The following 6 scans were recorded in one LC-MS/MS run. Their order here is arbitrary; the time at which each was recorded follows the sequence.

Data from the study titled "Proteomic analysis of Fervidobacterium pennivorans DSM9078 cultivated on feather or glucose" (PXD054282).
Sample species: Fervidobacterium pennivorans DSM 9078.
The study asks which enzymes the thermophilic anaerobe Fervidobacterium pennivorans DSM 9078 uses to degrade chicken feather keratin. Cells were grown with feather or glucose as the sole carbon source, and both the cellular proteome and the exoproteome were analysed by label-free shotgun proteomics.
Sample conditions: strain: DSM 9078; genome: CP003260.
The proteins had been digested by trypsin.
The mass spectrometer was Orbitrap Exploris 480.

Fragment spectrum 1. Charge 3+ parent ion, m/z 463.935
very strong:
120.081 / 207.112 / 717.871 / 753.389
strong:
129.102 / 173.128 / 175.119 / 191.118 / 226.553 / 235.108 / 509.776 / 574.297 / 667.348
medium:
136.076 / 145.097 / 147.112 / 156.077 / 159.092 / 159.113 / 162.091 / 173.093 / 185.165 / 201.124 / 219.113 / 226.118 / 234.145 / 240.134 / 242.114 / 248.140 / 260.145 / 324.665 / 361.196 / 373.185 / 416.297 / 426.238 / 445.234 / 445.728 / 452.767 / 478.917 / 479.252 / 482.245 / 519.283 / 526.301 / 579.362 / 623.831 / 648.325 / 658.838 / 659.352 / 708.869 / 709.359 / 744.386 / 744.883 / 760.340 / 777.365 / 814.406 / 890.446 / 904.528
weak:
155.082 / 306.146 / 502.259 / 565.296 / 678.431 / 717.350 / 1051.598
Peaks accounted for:
175.119 → y1
416.297 → y3
579.362 → y4
678.431 → y5
904.528 → y7
452.767 → y7^2
1051.598 → y8
526.301 → y8^2
426.238 → y10^3
120.081 → imm(F)
136.076 → imm(Y)
Match: LPQFPEVYKLR, 99%
RT: 67.6 min

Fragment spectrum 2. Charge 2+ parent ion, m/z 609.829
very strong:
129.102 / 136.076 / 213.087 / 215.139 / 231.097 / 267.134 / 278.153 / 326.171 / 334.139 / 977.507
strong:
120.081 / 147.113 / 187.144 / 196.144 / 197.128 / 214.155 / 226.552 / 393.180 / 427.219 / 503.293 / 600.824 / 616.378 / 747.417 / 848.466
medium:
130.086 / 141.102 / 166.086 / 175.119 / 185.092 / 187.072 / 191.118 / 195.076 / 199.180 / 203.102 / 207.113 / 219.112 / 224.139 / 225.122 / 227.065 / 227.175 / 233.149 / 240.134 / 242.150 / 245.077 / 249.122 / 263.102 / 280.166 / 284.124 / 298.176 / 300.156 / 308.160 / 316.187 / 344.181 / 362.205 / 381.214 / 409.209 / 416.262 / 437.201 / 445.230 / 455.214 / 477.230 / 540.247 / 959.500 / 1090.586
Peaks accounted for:
175.119 → y1
416.262 → y4
503.293 → y5
616.378 → y6
747.417 → y7
848.466 → y8
977.507 → y9
1090.586 → y10
242.150 → b2
959.500 → y9-18
224.139 → b2-18
225.122 → b2-17
455.214 → b4-17
214.155 → a2
600.824 → p-18^2
326.171 → int. LET-18
344.181 → int. LET
Match: QLETMISAGLR, 99%
RT: 62.8 min

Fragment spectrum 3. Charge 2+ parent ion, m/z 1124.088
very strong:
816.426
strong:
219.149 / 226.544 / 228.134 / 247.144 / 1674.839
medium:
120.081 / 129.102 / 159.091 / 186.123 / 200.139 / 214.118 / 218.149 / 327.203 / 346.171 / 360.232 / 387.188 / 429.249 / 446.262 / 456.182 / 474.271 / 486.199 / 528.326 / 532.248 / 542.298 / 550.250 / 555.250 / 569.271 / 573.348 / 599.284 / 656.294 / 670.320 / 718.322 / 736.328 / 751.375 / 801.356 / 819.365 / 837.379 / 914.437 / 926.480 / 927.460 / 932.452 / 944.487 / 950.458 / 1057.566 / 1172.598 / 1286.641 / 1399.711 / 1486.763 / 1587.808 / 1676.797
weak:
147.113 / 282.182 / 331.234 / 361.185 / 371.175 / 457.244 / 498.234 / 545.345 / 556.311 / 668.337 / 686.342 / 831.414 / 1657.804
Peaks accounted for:
147.113 → y1
218.149 → y2
331.234 → y3
446.262 → y4
816.426 → y7
944.487 → y8
1057.566 → y9
1172.598 → y10
1286.641 → y11
1399.711 → y12
1486.763 → y13
1587.808 → y14
1674.839 → y15
247.144 → b2
360.232 → b3
474.271 → b4
573.348 → b5
129.102 → y1-18
200.139 → y2-18
926.480 → y8-18
927.460 → y8-17
1657.804 → y15-17
457.244 → b4-17
556.311 → b5-17
831.414 → b8-17
219.149 → a2
545.345 → a5
186.123 → int. NV-28
214.118 → int. NV
228.134 → int. LN
327.203 → int. VLN
371.175 → int. PC[Carbamidomethyl]I
486.199 → int. PC[Carbamidomethyl]ID
599.284 → int. PC[Carbamidomethyl]IDI
670.320 → int. PC[Carbamidomethyl]IDIA
120.081 → imm(F)
Match: FVLNVSTSLNDIQPC[Carbamidomethyl]IDIAK, 99%
RT: 95.3 min

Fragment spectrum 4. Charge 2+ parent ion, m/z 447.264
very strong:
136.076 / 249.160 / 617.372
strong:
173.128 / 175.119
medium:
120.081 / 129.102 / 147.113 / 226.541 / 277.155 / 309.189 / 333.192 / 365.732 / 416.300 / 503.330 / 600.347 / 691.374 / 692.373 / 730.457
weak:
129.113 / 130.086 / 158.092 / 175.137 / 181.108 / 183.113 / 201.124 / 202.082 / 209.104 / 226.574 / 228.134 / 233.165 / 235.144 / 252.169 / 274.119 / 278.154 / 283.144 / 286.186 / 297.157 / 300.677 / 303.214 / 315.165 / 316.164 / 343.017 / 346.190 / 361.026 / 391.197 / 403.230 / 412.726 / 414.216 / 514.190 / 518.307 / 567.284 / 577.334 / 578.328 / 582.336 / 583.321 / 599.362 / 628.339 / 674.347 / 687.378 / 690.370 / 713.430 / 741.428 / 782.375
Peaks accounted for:
175.119 → y1
303.214 → y2
416.300 → y3
503.330 → y4
252.169 → y4^2
617.372 → y5
309.189 → y5^2
730.457 → y6
365.732 → y6^2
277.155 → b2
391.197 → b3
158.092 → y1-17
286.186 → y2-17
599.362 → y5-18
600.347 → y5-17
300.677 → y5-17^2
713.430 → y6-17
249.160 → a2
173.128 → int. SI-28
183.113 → int. SI-18
201.124 → int. SI
202.082 → int. NS
228.134 → int. IN
297.157 → int. INS-18
315.165 → int. INS
129.113 → imm(R)
136.076 → imm(Y)
Match: YINSIKR, 99%
RT: 17.4 min

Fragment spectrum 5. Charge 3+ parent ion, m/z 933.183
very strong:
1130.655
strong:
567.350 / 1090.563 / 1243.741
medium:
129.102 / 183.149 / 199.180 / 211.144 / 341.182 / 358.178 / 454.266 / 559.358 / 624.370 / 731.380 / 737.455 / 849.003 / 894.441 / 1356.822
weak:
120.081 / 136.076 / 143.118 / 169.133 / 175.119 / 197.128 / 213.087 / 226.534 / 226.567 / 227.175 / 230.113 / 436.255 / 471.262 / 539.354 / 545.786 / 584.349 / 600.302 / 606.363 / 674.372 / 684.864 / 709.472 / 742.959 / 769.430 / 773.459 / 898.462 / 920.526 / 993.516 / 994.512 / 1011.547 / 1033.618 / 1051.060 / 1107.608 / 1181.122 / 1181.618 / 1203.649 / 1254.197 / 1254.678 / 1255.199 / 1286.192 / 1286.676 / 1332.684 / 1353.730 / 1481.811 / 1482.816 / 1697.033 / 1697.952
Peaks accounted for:
175.119 → y1
731.380 → y7
894.441 → y8
993.516 → y9
1090.563 → y10
545.786 → y10^2
1203.649 → y11
1332.684 → y12
994.512 → y18^2
1051.060 → y19^2
1107.608 → y20^2
1181.122 → y21^2
1286.192 → y23^2
227.175 → b2
584.349 → b5
199.180 → a2
136.076 → imm(Y)
1181.618 → y21^2 13C
Match: LIPLM[Oxidation]IINALNDKELPVYGTGQNVR, 99%
RT: 97.3 min

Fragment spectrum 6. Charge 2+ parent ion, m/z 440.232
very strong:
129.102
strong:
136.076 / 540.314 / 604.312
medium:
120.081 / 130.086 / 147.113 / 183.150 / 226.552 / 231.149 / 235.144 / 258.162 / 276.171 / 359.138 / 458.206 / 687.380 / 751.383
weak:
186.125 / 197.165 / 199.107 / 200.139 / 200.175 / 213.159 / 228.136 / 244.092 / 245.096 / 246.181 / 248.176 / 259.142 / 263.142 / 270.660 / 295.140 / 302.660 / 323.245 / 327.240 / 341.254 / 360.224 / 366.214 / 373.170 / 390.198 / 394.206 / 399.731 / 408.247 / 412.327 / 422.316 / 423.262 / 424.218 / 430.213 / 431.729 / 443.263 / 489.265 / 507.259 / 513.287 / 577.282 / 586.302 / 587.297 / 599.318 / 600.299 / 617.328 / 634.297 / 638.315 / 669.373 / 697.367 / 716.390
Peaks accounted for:
147.113 → y1
390.198 → y3
489.265 → y4
617.328 → y5
716.390 → y6
263.142 → b2
604.312 → b5
129.102 → y1-18
130.086 → y1-17
373.170 → y3-17
599.318 → y5-18
600.299 → y5-17
586.302 → b5-18
235.144 → a2
136.076 → imm(Y)
Match: YVQVNEK, 99%
Another precursor seems to contribute: KFPM[Oxidation]NVK (2+, m/z 440.24): y2 246.181, b2 276.171, y3 360.224, y4 507.259, b5 634.297, y6 751.383
RT: 17.4 min